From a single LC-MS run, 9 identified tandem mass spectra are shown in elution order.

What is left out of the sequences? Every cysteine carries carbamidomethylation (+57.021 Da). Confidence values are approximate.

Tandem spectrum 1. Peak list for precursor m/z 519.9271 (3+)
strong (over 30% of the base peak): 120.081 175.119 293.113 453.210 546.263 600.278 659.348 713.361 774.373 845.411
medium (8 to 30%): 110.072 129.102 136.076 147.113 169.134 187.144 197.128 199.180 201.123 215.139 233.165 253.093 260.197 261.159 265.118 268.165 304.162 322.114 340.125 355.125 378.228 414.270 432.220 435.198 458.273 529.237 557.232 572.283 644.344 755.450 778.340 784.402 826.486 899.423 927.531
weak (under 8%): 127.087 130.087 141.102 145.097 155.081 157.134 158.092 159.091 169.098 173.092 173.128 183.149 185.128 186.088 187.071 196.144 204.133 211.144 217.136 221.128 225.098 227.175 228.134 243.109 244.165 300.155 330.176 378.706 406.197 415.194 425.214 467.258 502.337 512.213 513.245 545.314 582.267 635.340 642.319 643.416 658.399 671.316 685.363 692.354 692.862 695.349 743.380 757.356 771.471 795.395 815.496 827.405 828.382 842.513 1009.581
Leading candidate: N[+0.9840]HSIFLADINQER
Confidence: confident
Protein match: Palmitoyl-protein thioesterase 1 (PPT1, P50897); Residues the ladder does not order: N1-H2
Ions assigned: 175.119 = y1, 304.162 = y2, 432.220 = y3, 546.263 = y4, 659.348 = y5, 330.176 = y5(2+), 774.373 = y6, 845.411 = y7, 253.093 = b2, 340.125 = b3, 453.210 = b4, 600.278 = b5, 713.361 = b6, 784.402 = b7, 899.423 = b8, 158.092 = y1-NH3, 415.194 = y3-NH3, 529.237 = y4-NH3, 642.319 = y5-NH3, 827.405 = y7-H2O, 828.382 = y7-NH3, 644.344 = y11-H2O(2+), 322.114 = b3-H2O, 435.198 = b4-H2O, 582.267 = b5-H2O, 695.349 = b6-H2O, 225.098 = a2, 425.214 = a4, 572.283 = a5, 685.363 = a6, 157.134 = int LA-CO, 173.128 = int SI-CO, 185.128 = int LA, 187.071 = int AD, 201.123 = int SI, 228.134 = int IN, 233.165 = int IF-CO, 243.109 = int NQ, 261.159 = int IF, 300.155 = int LAD, 110.072 = imm. H, 120.081 = imm. F

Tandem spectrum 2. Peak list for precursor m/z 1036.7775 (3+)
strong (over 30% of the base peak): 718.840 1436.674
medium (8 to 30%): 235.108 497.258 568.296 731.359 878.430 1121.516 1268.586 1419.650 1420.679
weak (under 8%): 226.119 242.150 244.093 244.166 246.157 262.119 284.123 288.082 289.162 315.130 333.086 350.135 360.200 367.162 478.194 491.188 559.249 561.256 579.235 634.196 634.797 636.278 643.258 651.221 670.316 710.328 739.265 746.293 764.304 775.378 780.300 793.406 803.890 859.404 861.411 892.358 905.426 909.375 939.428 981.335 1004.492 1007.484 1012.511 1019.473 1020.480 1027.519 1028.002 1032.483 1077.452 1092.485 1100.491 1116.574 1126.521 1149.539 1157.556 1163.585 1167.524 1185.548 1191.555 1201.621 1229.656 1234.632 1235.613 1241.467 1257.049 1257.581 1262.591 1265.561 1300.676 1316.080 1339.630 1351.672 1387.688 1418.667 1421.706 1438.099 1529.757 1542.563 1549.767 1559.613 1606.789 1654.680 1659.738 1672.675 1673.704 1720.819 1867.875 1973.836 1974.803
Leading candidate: YAN[+0.9840]QTCGLCGDFNGLPAFNEFYAHNAR
Confidence: fairly confident
Protein match: Mucin-5B (MUC5B, Q9HC84); Residues the ladder does not order: Y1-A2, G7-L8, G10-D11, A26-R27
Ions assigned: 246.157 = y2, 360.200 = y3, 497.258 = y4, 568.296 = y5, 731.359 = y6, 878.430 = y7, 1007.484 = y8, 1121.516 = y9, 561.256 = y9(2+), 1268.586 = y10, 634.797 = y10(2+), 1339.630 = y11, 670.316 = y11(2+), 1436.674 = y12, 718.840 = y12(2+), 1549.767 = y13, 775.378 = y13(2+), 1606.789 = y14, 803.890 = y14(2+), 1720.819 = y15, 1867.875 = y16, 1020.480 = y18(2+), 1100.491 = y19(2+), 1185.548 = y21(2+), 1265.561 = y22(2+), 1316.080 = y23(2+), 235.108 = b2, 350.135 = b3, 478.194 = b4, 579.235 = b5, 739.265 = b6, 909.375 = b8, 1241.467 = b11, 1559.613 = b14, 1672.675 = b15, 861.411 = y7-NH3, 1418.667 = y12-H2O, 1419.650 = y12-NH3, 710.328 = y12-NH3(2+), 1257.049 = y22-NH3(2+), 892.358 = b8-NH3, 1542.563 = b14-NH3, 1654.680 = b15-H2O, 244.093 = int N[+0.9840]Q, 262.119 = int FN, 315.130 = int AN[+0.9840]Q, 333.086 = int CGD, 559.249 = int PAFNE

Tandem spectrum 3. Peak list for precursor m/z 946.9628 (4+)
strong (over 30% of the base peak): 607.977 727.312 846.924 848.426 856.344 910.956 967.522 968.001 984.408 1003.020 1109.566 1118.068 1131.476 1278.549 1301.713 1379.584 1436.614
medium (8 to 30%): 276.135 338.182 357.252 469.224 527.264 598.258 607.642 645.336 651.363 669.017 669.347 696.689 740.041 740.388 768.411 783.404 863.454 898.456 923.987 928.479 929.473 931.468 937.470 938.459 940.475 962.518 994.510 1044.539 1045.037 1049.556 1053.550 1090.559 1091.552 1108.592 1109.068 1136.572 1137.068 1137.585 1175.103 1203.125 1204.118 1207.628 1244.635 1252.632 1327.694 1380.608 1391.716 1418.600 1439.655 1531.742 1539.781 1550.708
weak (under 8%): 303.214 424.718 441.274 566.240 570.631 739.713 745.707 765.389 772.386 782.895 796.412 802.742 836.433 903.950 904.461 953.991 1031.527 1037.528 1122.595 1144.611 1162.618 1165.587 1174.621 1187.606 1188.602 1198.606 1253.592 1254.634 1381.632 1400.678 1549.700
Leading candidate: VVLEKPFGHDHFSAQQLATELGTFFQEEEMYR isolated at M+1
Confidence: fairly confident
Protein match: GDH/6PGL endoplasmic bifunctional protein (H6PD, O95479); Residues the ladder does not order: V1-E4, K5-D10, H11-A14, Y31-R32
Ions assigned: 338.182 = y2, 469.224 = y3, 598.258 = y4, 727.312 = y5, 856.344 = y6, 984.408 = y7, 1131.476 = y8, 566.240 = y8(2+), 1278.549 = y9, 1379.584 = y10, 1436.614 = y11, 1549.700 = y12, 441.274 = b4, 1122.595 = b10, 782.895 = b14(2+), 846.924 = b15(2+), 910.956 = b16(2+), 607.642 = b16(3+), 645.336 = b17(3+), 1003.020 = b18(2+), 669.017 = b18(3+), 1053.550 = b19(2+), 1118.068 = b20(2+), 745.707 = b20(3+), 1174.621 = b21(2+), 783.404 = b21(3+), 1203.125 = b22(2+), 1418.600 = y11-H2O, 1380.608 = y23-NH3(2+), 1550.708 = y26-H2O(2+), 994.510 = b18-NH3(2+), 1044.539 = b19-H2O(2+), 1045.037 = b19-NH3(2+), 1109.068 = b20-H2O(2+), 1109.566 = b20-NH3(2+), 1165.587 = b21-H2O(2+), 1244.635 = b23-H2O(2+), 1391.716 = b25-H2O(2+), 276.135 = int FQ, 607.977 = b16(3+) M+1, 669.347 = b18(3+) M+1

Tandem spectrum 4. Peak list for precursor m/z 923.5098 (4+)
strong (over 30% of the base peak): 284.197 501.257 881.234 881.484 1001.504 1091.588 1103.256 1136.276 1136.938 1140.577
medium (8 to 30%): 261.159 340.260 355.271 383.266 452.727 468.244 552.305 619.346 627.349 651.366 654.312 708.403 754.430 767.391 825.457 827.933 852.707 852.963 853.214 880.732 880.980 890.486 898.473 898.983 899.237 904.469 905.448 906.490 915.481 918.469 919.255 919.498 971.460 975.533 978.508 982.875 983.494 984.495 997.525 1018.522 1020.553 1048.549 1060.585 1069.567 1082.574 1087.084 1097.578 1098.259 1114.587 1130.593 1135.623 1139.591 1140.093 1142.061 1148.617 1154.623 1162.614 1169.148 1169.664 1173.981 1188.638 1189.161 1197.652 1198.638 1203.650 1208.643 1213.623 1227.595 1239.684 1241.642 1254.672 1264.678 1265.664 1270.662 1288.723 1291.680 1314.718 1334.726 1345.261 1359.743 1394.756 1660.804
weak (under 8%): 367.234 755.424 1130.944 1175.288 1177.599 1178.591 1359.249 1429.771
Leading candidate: VALVTFNSAAHNKPSLIRDLLDTVLPHLYNETK isolated at M+1
Confidence: fairly confident
Protein match: Cullin-associated NEDD8-dissociated protein 1 (CAND1, Q86VP6); Residues the ladder does not order: F6-S8, A9-K13, P14-L16, I17-L21, T23-V24, Y29-K33
Ions assigned: 654.312 = y5, 767.391 = y6, 904.469 = y7, 452.727 = y7(2+), 1001.504 = y8, 501.257 = y8(2+), 1114.587 = y9, 1314.718 = y11, 1020.553 = y17(2+), 1169.148 = y20(2+), 1429.771 = y25(2+), 1069.567 = y28(3+), 1103.256 = y29(3+), 1136.276 = y30(3+), 1173.981 = y31(3+), 880.732 = y31(4+), 1197.652 = y32(3+), 284.197 = b3, 383.266 = b4, 754.430 = b21(3+), 1188.638 = b22(2+), 1288.723 = b24(2+), 1345.261 = b25(2+), 983.494 = y8-H2O, 984.495 = y8-NH3, 1097.578 = y9-NH3, 355.271 = a4, 880.980 = y31(4+) M+1, 881.234 = y31(4+) M+2, 881.484 = y31(4+) M+3

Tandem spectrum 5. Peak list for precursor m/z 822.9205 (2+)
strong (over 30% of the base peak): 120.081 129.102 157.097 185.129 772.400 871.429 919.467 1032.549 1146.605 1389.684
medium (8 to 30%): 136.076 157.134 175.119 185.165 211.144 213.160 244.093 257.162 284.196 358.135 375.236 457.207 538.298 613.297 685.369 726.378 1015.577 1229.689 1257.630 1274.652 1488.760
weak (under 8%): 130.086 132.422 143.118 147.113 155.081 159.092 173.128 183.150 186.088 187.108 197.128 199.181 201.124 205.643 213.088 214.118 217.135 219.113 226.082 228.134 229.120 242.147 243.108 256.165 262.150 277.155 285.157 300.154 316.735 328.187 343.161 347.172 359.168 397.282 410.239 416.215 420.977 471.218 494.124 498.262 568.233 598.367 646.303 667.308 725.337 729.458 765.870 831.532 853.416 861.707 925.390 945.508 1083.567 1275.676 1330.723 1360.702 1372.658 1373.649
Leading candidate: [+43.0058]-LVDQNIFSFYLSR
Confidence: confident
Protein match: Cathepsin D (CTSD, P07339); Residues the ladder does not order: none
Ions assigned: 175.119 = y1, 262.150 = y2, 375.236 = y3, 538.298 = y4, 685.369 = y5, 772.400 = y6, 919.467 = y7, 1032.549 = y8, 1146.605 = y9, 1274.652 = y10, 1389.684 = y11, 1488.760 = y12, 157.097 = b1, 256.165 = b2, 613.297 = b5, 726.378 = b6, 1257.630 = y10-NH3, 1372.658 = y11-NH3, 129.102 = a1, 173.128 = int LS-CO, 201.124 = int LS, 228.134 = int NI, 243.108 = int QN, 244.093 = int DQ, 277.155 = int YL, 343.161 = int VDQ, 358.135 = int DQN, 457.207 = int VDQN, 471.218 = int DQNI, 120.081 = imm. F, 136.076 = imm. Y

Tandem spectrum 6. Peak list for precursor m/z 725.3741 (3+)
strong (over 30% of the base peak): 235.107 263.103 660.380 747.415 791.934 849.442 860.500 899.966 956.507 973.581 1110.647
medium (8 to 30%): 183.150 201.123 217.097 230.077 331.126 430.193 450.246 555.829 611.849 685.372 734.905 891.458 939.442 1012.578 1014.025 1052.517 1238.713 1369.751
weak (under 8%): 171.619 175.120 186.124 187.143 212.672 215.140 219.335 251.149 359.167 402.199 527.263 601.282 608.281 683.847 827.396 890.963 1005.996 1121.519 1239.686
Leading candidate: FN[+0.9840]ITDNVMQHLLSPLFQR
Confidence: confident
Protein match: Mucin-16 (MUC16, Q8WXI7); Residues the ladder does not order: P14-L15, F16-Q17
Ions assigned: 175.120 = y1, 450.246 = y3, 660.380 = y5, 747.415 = y6, 860.500 = y7, 973.581 = y8, 1110.647 = y9, 555.829 = y9(2+), 1238.713 = y10, 1369.751 = y11, 685.372 = y11(2+), 734.905 = y12(2+), 791.934 = y13(2+), 849.442 = y14(2+), 899.966 = y15(2+), 956.507 = y16(2+), 1014.025 = y17(2+), 263.103 = b2, 890.963 = y15-H2O(2+), 891.458 = y15-NH3(2+), 359.167 = b3-NH3, 235.107 = a2, 187.143 = int IT-CO, 201.123 = int LS, 215.140 = int IT, 230.077 = int DN, 251.149 = int HL, 331.126 = int TDN, 430.193 = int TDNV

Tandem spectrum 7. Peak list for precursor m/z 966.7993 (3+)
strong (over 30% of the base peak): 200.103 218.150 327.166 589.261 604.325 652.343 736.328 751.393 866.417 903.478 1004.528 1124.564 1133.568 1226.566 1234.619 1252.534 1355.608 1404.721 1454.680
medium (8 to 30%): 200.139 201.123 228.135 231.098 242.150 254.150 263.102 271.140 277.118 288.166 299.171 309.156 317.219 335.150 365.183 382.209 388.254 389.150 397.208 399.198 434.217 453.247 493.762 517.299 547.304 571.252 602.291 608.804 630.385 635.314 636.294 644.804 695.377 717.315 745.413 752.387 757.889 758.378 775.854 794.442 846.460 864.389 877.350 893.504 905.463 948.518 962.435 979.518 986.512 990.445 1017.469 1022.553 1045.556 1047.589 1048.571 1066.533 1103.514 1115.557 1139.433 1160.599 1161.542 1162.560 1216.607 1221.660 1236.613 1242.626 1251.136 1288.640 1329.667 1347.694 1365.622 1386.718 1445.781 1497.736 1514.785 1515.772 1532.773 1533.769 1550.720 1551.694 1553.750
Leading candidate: FDPTQFQDCIIQGLTETGTDLEAVAK isolated at M+1
Confidence: fairly confident
Protein match: eIF5-mimic protein 2 (BZW1, Q7L1Q6); Residues the ladder does not order: F1-D2, P3-Q5, D8-C9, A25-K26
Ions assigned: 218.150 = y2, 317.219 = y3, 388.254 = y4, 517.299 = y5, 630.385 = y6, 745.413 = y7, 846.460 = y8, 903.478 = y9, 1004.528 = y10, 1133.568 = y11, 1234.619 = y12, 1347.694 = y13, 1404.721 = y14, 1532.773 = y15, 263.102 = b2, 589.261 = b5, 736.328 = b6, 864.389 = b7, 1139.433 = b9, 1252.534 = b10, 1365.622 = b11, 1550.720 = b13, 200.139 = y2-H2O, 201.123 = y2-NH3, 986.512 = y10-H2O, 493.762 = y10-H2O(2+), 1115.557 = y11-H2O, 1216.607 = y12-H2O, 608.804 = y12-H2O(2+), 1386.718 = y14-H2O, 1514.785 = y15-H2O, 1515.772 = y15-NH3, 757.889 = y15-H2O(2+), 758.378 = y15-NH3(2+), 571.252 = b5-H2O, 231.098 = int TE, 242.150 = int IQ, 299.171 = int IQG, 309.156 = int PTQ-H2O, 327.166 = int PTQ, 389.150 = int DCI, 602.291 = int PTQFQ, 717.315 = int PTQFQD, 1533.769 = y15 M+1
Another precursor seems to contribute: AQAQPGVPLGELGQVVECSLDFGLVCR, 3+, precursor 967.15. Ions: 200.103 = b2, 271.140 = b3, 335.150 = y2, 399.198 = b4, 434.217 = y3, 547.304 = y4, 604.325 = y5, 652.343 = b7, 751.393 = y6, 866.417 = y7, 1066.533 = y9, 1226.566 = y10, 1355.608 = y11, 1445.781 = b15, 1454.680 = y12, 1553.750 = y13

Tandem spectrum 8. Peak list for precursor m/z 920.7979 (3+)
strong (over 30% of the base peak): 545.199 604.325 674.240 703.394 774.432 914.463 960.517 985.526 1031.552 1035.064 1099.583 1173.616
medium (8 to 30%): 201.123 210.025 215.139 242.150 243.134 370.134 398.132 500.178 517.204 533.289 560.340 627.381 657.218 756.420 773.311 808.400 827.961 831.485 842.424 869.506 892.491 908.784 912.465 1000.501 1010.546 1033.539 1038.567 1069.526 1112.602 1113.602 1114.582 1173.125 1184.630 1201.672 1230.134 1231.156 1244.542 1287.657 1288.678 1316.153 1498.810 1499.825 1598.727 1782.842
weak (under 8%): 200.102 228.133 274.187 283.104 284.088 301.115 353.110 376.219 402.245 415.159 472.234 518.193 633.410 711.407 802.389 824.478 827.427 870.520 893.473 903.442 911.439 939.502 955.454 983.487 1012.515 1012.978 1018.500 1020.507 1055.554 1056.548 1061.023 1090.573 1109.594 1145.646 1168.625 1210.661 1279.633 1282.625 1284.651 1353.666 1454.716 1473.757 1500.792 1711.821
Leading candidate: QGDNFEVWERPLSGLAWAVAMINR isolated at M+1
Confidence: fairly confident
Protein match: Alpha-galactosidase A (GLA, P06280); Residues the ladder does not order: P11-L12, G14-L15, I22-R24
Ions assigned: 402.245 = y3, 533.289 = y4, 604.325 = y5, 703.394 = y6, 774.432 = y7, 960.517 = y8, 1031.552 = y9, 1201.672 = y11, 1288.678 = y12, 1498.810 = y14, 827.961 = y15(2+), 892.491 = y16(2+), 985.526 = y17(2+), 1035.064 = y18(2+), 1099.583 = y19(2+), 1173.125 = y20(2+), 1230.134 = y21(2+), 1287.657 = y22(2+), 1316.153 = y23(2+), 301.115 = b3, 415.159 = b4, 1184.630 = y11-NH3, 1090.573 = y19-H2O(2+), 283.104 = b3-H2O, 284.088 = b3-NH3, 398.132 = b4-NH3, 545.199 = b5-NH3, 674.240 = b6-NH3, 773.311 = b7-NH3, 1244.542 = b10-NH3, 1598.727 = b14-NH3, 1711.821 = b15-NH3, 1782.842 = b16-NH3, 1069.526 = b19-H2O(2+), 914.463 = prec-H2O(3+), 201.123 = int LS, 242.150 = int GLA, 472.234 = int WER, 1173.616 = y20(2+) M+1, 1499.825 = y14 M+1

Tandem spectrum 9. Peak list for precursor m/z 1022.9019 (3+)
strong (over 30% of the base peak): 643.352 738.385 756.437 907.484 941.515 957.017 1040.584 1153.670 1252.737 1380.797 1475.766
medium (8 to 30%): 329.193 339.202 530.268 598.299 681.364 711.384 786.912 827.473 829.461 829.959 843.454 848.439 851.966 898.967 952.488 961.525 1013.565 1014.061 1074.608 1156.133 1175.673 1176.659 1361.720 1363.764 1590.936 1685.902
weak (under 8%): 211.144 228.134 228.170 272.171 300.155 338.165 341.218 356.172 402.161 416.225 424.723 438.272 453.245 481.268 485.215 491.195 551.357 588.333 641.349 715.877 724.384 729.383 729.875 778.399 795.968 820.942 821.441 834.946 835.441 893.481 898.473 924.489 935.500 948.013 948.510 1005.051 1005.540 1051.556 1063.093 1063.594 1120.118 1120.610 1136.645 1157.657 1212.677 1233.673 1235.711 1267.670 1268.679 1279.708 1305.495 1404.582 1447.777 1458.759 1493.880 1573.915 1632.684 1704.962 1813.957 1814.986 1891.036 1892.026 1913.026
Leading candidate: HAFEIIHLLTGENPLQVLVNAIINSGPR isolated at M+1
Confidence: fairly confident
Protein match: Small ribosomal subunit protein uS7 (RPS5, P46782); Residues the ladder does not order: H1-F3, G11-E12, P27-R28
Ions assigned: 272.171 = y2, 329.193 = y3, 416.225 = y4, 530.268 = y5, 643.352 = y6, 756.437 = y7, 827.473 = y8, 941.515 = y9, 1040.584 = y10, 1153.670 = y11, 1252.737 = y12, 1380.797 = y13, 1493.880 = y14, 1590.936 = y15, 795.968 = y15(2+), 1704.962 = y16, 1891.036 = y18, 356.172 = b3, 485.215 = b4, 598.299 = b5, 711.384 = b6, 848.439 = b7, 424.723 = b7(2+), 961.525 = b8, 481.268 = b8(2+), 1074.608 = b9, 588.333 = b10(2+), 1361.720 = b12, 681.364 = b12(2+), 1475.766 = b13, 738.385 = b13(2+), 786.912 = b14(2+), 1685.902 = b15, 843.454 = b15(2+), 1813.957 = b16, 907.484 = b16(2+), 1913.026 = b17, 957.017 = b17(2+), 1013.565 = b18(2+), 1063.093 = b19(2+), 1120.118 = b20(2+), 924.489 = y9-NH3, 1136.645 = y11-NH3, 1235.711 = y12-NH3, 1363.764 = y13-NH3, 1573.915 = y15-NH3, 338.165 = b3-H2O, 1157.657 = b10-H2O, 729.383 = b13-H2O(2+), 729.875 = b13-NH3(2+), 778.399 = b14-NH3(2+), 834.946 = b15-NH3(2+), 898.473 = b16-H2O(2+), 898.967 = b16-NH3(2+), 948.013 = b17-H2O(2+), 948.510 = b17-NH3(2+), 1005.051 = b18-NH3(2+), 1447.777 = a13, 211.144 = int PL, 228.134 = int QV, 339.202 = int PLQ, 341.218 = int LQV, 402.161 = int TGEN, 438.272 = int PLQV, 453.245 = int NPLQ, 551.357 = int PLQVL, 835.441 = b15-NH3(2+) M+1, 1014.061 = b18(2+) M+1, 1063.594 = b19(2+) M+1, 1892.026 = y18 M+1

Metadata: This one is from Homo sapiens. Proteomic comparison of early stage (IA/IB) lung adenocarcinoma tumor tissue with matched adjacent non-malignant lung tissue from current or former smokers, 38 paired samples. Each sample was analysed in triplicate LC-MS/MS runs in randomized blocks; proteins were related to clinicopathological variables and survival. Recorded for this sample: material: lung tissue; clinical group: lung adenocarcinoma tumor; method: nanoLC-MS/MS, Q Exactive Plus, data-dependent, label-free. Proteins were proteolysed with trypsin. Ion dissociation was performed by HCD.